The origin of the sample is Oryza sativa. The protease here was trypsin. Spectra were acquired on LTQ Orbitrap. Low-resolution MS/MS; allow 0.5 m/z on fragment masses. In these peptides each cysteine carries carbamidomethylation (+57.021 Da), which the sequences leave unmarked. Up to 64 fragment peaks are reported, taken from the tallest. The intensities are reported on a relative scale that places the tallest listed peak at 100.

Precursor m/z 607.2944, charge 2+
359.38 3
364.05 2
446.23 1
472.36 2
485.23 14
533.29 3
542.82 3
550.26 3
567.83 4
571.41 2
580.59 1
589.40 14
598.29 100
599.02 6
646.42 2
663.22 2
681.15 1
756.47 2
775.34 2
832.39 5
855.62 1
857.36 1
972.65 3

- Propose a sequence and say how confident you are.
    EDHGELSSIAR (prob. 99%)

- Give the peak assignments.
  y3 359.38
y4 446.23
y5 533.29
y6 646.42
y8 832.39
y9^2+ 485.23
y10^2+ 542.82
b6 681.15
b3-18 364.05
b5-18 550.26
b6-18 663.22
precursor-18^2+ 598.29